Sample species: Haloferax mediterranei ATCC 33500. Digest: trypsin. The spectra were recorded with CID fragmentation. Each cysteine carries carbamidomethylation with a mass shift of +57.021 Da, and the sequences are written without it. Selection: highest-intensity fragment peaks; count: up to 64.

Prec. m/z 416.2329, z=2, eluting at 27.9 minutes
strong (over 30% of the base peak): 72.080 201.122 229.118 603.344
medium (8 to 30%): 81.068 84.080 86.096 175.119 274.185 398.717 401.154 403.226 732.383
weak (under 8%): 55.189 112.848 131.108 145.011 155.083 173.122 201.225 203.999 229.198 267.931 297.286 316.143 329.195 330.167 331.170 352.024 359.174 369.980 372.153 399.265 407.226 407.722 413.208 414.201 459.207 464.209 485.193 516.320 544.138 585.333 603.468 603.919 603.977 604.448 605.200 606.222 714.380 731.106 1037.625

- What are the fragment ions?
  175.119 -> y1 +R, 274.185 -> y2 +V, 403.226 -> y3 +E, 516.320 -> y4 +L, 603.344 -> y5 +S, 732.383 -> y6 +E, 229.118 -> b2 +VE, 585.333 -> y5-H2O, 714.380 -> y6-H2O, 201.122 -> a2, 407.226 -> precursor-H2O^2, 407.722 -> precursor-NH3^2, 330.167 -> internal-ESL, 459.207 -> internal-ESLE, 72.080 -> imm. V, 86.096 -> imm. L/I

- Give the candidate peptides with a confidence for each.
  VESLEVR, 99%

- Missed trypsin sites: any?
  No missed sites.

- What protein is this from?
  Prefoldin subunit beta (pfdB, I3R287), residues 80 to 86.